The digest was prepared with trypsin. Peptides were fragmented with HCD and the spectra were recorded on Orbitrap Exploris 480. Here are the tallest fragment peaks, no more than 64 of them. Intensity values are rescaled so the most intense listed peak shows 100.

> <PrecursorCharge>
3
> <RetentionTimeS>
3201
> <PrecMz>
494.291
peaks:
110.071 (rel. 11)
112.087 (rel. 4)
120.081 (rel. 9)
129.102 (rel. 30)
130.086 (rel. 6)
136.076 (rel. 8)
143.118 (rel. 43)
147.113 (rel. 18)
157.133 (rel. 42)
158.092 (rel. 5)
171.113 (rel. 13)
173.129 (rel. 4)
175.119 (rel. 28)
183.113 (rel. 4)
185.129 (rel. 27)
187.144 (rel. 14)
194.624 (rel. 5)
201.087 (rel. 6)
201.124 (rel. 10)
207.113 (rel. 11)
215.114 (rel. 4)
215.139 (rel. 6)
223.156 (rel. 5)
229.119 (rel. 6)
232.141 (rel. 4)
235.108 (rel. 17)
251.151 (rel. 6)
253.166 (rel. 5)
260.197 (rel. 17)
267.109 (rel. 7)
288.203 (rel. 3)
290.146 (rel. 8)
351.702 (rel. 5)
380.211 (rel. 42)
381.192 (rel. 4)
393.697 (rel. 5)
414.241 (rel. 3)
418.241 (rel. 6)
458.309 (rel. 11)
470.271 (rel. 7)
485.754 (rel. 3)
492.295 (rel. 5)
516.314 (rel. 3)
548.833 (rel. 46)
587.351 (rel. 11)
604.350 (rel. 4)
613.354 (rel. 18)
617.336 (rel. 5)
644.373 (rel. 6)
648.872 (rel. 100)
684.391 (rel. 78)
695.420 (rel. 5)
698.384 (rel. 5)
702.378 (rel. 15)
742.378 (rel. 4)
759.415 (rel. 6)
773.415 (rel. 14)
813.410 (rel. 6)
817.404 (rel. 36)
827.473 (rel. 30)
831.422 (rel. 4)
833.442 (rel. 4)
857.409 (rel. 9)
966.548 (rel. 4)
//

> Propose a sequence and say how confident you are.
1. LAAELRPIAQSVGR (99%)

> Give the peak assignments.
175.119,y1
232.141,y2
418.241,y4
617.336,y6
827.473,y8
414.241,y8²⁺
492.295,y9²⁺
548.833,y10²⁺
613.354,y11²⁺
648.872,y12²⁺
684.391,y13²⁺
185.129,b2
158.092,y1-NH3
215.114,y2-NH3
966.548,y9-NH3
604.350,y11-H2O²⁺
157.133,a2
201.087,internal-AE
470.271,internal-AELR
112.087,immonium R-NH3